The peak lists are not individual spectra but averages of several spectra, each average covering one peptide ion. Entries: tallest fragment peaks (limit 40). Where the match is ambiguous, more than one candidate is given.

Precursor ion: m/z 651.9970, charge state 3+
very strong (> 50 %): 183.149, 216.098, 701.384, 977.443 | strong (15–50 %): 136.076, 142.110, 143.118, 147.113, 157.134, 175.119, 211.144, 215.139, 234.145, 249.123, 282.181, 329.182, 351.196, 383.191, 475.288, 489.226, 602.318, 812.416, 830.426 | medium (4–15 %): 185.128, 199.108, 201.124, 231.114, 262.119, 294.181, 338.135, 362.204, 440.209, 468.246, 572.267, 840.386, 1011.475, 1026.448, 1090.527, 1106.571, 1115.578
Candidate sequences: {"ALDNSAPAVDGIEPELQSK": "very strong, 99%"}
Formula: C83H136N22O32 | Monoisotopic mass: 1952.9691 Da | Cleavages seen: 9 of 18 | From protein: NADH-quinone oxidoreductase subunit G (nuoG, P33602) | Taxon: Escherichia coli | Stretches of unproven order: A1-L2, D3-A6, P7-G11, P14-E15
Annotated peaks: y6 at 701.38, y7 at 830.43, a2 at 157.13, y6^2+ at 351.20, y1 at 147.11, y4 at 475.29, y7-H2O at 812.42, internal PAVD at 383.19, y2 at 234.15, internal LQS at 329.18, b2 at 185.13, internal PELQ at 468.25, y3 at 362.20, internal PAVDG at 440.21, b6 at 572.27, b11 at 1011.48

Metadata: Biological source: Escherichia coli. Precursor fragmentation: HCD.